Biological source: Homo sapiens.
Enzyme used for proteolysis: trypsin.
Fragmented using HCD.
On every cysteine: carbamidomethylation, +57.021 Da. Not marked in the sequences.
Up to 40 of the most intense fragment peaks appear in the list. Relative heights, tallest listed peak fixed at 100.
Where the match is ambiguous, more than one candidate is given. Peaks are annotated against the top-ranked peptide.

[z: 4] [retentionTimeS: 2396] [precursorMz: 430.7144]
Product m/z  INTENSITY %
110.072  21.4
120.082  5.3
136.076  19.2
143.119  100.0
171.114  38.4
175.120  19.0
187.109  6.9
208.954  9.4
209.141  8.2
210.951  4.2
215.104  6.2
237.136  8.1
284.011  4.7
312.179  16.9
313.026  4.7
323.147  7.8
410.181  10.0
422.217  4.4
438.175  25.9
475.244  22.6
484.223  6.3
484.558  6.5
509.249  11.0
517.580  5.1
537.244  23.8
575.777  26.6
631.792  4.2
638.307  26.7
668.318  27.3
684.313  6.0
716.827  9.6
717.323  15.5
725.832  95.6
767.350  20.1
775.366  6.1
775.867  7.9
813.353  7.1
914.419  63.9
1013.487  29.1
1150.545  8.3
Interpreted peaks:
143.12: a2
725.83: y11++
914.42: y6
171.11: b2
1013.49: y7
668.32: y10++
638.31: y4
575.78: y8++
438.18: internal DGQH
475.24: y3
110.07: imm. H
767.35: y5
136.08: imm. Y
175.12: y1
312.18: y2
717.32: y11-NH3++
716.83: y11-H2O++
1150.55: y8
209.14: internal HV-CO
237.14: internal HV
775.87: y12++ iso1
323.15: internal GQH
187.11: internal VD-CO
484.56: y11+++ iso1
484.22: y11+++
215.10: internal VD
775.37: y12++
120.08: imm. F
422.22: internal GQHV
What it could be:
- VAVDGQHVFEYYHR | 0.99
Modified residues: none; Formula: C79H110N22O22; Monoisotopic mass: 1718.8165 Da; Intensity explained: 88%